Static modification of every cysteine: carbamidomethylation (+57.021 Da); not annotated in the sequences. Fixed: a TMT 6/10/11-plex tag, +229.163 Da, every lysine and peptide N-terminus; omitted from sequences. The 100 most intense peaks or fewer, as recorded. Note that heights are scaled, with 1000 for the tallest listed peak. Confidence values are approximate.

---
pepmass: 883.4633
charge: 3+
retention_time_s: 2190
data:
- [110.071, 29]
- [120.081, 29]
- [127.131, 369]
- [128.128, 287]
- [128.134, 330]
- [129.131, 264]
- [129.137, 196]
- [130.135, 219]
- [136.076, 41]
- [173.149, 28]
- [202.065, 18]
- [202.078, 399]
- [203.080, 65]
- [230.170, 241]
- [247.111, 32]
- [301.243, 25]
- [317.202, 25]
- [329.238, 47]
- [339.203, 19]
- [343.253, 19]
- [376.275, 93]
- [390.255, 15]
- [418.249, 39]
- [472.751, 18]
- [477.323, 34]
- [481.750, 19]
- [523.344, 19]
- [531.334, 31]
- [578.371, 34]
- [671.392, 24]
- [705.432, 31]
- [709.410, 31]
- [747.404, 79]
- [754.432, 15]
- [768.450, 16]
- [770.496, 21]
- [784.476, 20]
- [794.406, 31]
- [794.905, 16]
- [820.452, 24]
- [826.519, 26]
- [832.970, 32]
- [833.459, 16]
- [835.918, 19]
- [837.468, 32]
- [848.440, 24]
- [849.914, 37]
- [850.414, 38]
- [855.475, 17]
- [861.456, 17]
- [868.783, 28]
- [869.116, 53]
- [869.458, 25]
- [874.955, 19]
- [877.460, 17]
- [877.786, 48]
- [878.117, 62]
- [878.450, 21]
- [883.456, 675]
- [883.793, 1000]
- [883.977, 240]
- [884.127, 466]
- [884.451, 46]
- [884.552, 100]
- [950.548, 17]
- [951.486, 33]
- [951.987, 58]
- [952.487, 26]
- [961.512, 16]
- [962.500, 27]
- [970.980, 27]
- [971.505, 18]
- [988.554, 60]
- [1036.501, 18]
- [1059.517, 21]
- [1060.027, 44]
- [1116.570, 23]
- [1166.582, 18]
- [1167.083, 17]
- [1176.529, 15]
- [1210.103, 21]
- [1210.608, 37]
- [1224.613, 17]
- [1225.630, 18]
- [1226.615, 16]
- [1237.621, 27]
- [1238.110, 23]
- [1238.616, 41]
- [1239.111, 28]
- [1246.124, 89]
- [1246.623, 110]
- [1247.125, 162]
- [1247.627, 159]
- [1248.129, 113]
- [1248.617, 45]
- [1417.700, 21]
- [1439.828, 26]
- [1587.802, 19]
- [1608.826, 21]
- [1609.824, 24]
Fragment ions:
m/z 376.275: y1
m/z 477.323: y2
m/z 578.371: y3
m/z 709.410: y4
m/z 837.468: y5
m/z 950.548: y6
m/z 1417.700: y10
m/z 1587.802: y12
m/z 794.406: y12^2
m/z 951.486: y15^2
m/z 1059.517: y17^2
m/z 1166.582: y19^2
m/z 317.202: b1
m/z 418.249: b2
m/z 531.334: b3
m/z 747.404: b5
m/z 861.456: b6
m/z 962.500: b7
m/z 820.452: y5-NH3
m/z 390.255: a2
m/z 833.459: a6
m/z 877.460: p-H2O^3
m/z 877.786: p-NH3^3
m/z 883.456: p^3
m/z 230.170: whole tag
m/z 127.131: reporter ion
m/z 128.128: reporter ion
m/z 128.134: reporter ion
m/z 129.131: reporter ion
m/z 129.137: reporter ion
m/z 130.135: reporter ion
m/z 794.905: y12^2 M+1
m/z 878.117: p-NH3^3 M+1
m/z 878.450: p-NH3^3 M+2
m/z 883.793: p^3 M+1
m/z 884.127: p^3 M+2
m/z 951.987: y15^2 M+1
m/z 952.487: y15^2 M+2
m/z 1060.027: y17^2 M+1
m/z 1167.083: y19^2 M+1
Assignment: STITDNTVAVQGMEIQMTTK with a sodium ion in place of a proton (+21.982 Da); the site is not settled
Estimated probability: 0.90
Alternative assignments: n/a

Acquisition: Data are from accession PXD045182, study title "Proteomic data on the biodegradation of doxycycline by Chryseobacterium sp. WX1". organism=Chryseobacterium sp. P567. Sample details: strain: WX1; material: cells; time: 24 h; medium: doxycycline degradation medium. The protease used was trypsin. Spectra were recorded on Orbitrap Exploris 480 using HCD fragmentation.